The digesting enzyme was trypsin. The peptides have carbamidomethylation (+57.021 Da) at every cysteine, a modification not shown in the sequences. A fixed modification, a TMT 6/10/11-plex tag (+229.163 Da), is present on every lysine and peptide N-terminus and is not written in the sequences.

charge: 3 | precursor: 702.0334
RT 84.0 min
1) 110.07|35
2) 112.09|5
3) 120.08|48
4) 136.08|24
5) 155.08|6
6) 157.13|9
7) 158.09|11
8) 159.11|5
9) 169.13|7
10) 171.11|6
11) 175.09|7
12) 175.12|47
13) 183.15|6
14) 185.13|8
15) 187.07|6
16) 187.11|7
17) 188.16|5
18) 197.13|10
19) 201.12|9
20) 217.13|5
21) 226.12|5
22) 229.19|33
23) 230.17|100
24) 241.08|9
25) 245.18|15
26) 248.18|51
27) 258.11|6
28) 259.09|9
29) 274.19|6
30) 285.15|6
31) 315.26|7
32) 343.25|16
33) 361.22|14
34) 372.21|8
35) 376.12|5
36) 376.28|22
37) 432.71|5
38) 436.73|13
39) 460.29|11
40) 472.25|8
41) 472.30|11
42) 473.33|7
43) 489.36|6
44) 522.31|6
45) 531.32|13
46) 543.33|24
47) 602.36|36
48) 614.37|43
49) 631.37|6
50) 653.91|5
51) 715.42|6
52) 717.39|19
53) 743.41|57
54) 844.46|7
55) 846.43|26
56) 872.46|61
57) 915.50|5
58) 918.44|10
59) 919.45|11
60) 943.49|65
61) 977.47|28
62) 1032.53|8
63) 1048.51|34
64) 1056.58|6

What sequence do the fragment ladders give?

The neutral mass calculated from the precursor m/z 702.0334 and charge 3+ is 2103.078 Da.

Stepping through the y ions from the C-terminus, beginning from water plus a proton (19.018):
y1 175.12: +156.10 = R
y2 274.19: +99.07 = V
y3 361.22: +87.03 = S
y4 460.29: +99.07 = V
y5 531.32: +71.03 = A
y6 602.36: +71.04 = A
y7 717.39: +115.03 = D
y8 846.43: +129.04 = E
y9 977.47: +131.04 = M
y10 1048.51: +71.04 = A
Remaining mass between the last y ion and MH+: 1055.58 = a gap, not read here

b ladder from the N-terminus, baseline proton = 1.007:
b1 343.25: +342.24 = L/I with the terminal +229.16
b2 472.30: +129.05 = E
b3 543.33: +71.03 = A
b4 614.37: +71.04 = A
b5 743.41: +129.04 = E
b6 872.46: +129.05 = E
b7 943.49: +71.03 = A
b8 1056.58: +113.09 = L/I

The matched peptide is IEAAEEAIAMEDAAVSVR, calculated mass 2103.072 Da. These steps cannot tell L from I.

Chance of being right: 99%
Peak assignments:
112.09 → R-NH3 immonium
157.13 → int(AI-CO)
158.09 → y1-NH3
159.11 → int(VS-CO)
171.11 → int(AV)
175.12 → y1
185.13 → int(AI)
187.07 → int(DA)
187.11 → int(VS)
230.17 → tag ion
241.08 → int(EE-H2O)
258.11 → int(DAA)
259.09 → int(EE)
274.19 → y2
315.26 → a1
343.25 → b1
361.22 → y3
376.12 → int(MED)
460.29 → y4
472.30 → b2
531.32 → y5
543.33 → b3
602.36 → y6
614.37 → b4
715.42 → a5
717.39 → y7
743.41 → b5
844.46 → a6
846.43 → y8
872.46 → b6
915.50 → a7
943.49 → b7
977.47 → y9
1048.51 → y10
1056.58 → b8